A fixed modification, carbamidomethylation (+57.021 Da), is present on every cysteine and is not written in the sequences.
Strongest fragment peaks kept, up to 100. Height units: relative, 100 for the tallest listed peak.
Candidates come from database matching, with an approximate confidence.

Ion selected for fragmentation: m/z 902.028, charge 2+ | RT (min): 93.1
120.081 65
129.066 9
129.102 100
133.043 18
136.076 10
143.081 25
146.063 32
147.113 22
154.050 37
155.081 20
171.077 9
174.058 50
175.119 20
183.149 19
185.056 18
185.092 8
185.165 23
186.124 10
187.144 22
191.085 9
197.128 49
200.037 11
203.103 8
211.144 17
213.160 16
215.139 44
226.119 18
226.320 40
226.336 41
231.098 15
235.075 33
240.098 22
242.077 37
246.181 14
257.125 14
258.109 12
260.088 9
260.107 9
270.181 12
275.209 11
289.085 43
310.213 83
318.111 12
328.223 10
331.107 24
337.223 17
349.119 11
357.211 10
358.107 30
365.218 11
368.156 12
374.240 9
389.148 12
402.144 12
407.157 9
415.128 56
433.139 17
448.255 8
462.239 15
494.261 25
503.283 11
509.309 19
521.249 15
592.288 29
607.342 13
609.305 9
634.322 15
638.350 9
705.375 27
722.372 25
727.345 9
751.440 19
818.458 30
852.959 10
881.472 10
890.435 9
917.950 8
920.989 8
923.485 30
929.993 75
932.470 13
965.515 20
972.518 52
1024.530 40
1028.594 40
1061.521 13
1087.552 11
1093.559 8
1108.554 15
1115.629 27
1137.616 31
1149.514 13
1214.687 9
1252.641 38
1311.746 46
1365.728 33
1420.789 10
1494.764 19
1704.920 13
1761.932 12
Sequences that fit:
  VLGLTLLQKLDFPSMK (0.90)
Modifications: none; Elemental formula: C84H143N19O22S; Bonds covered: 8 of 15; Protein match: Lactoylglutathione lyase (Glo1, Q6P7Q4); Organism: Rattus norvegicus; Stretches of unproven order: V1-L2, T5-L7, K9-D11, P13-M15
Annotation: 120.08 -> immonium F, 129.10 -> y1-H2O, 147.11 -> y1, 185.17 -> a2, 213.16 -> b2, 270.18 -> b3, 462.24 -> y4, 592.29 -> y5-NH3, 609.31 -> y5, 965.52 -> y8, 1093.56 -> y9, 1420.79 -> y12
Further peaks fit a co-eluting peptide: LTLVCSTAPGPLELDLTGDLESFKK/3 at m/z 902.15, with 215.14 -> b2, 275.21 -> y2, 328.22 -> b3, 509.31 -> y4, 638.35 -> y5, 751.44 -> y6, 923.49 -> y8, 1024.53 -> y9, 1137.62 -> y10, 1252.64 -> y11, 1365.73 -> y12, 1494.76 -> y13, 1761.93 -> y16

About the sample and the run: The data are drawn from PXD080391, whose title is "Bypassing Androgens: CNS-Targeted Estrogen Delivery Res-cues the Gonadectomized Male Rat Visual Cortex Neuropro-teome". The sample originates from Rattus norvegicus. Protease for the digest: trypsin. Which instrument? Orbitrap Exploris 480.